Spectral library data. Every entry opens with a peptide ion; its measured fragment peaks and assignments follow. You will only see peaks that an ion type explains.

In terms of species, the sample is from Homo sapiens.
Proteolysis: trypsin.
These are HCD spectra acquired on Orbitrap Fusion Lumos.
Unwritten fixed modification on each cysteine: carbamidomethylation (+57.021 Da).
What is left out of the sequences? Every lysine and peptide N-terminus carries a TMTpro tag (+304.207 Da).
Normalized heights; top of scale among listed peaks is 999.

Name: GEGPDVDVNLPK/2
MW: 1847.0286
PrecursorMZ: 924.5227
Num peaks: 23
305.2145 80 cleaved tag
362.2361 59 b_1
451.3205 71 y_1
463.2843 43 a_2
491.2789 178 b_2
548.3009 92 b_3
548.3734 999 y_2
661.4576 128 y_3
760.3801 314 b_5
775.5005 125 y_4
859.4484 128 b_6
874.5687 152 y_5
915.5161 64 precursor-H2O(2+)
916.0106 112 precursor-NH3(2+)
974.4752 424 b_7
989.5956 89 y_6
1073.5435 160 b_8
1088.6633 89 y_7
1159.5895 44 a_9
1187.5861 405 b_9
1272.6741 95 a_10
1300.6705 403 b_10
1357.7638 65 y_10
Match probability: 99%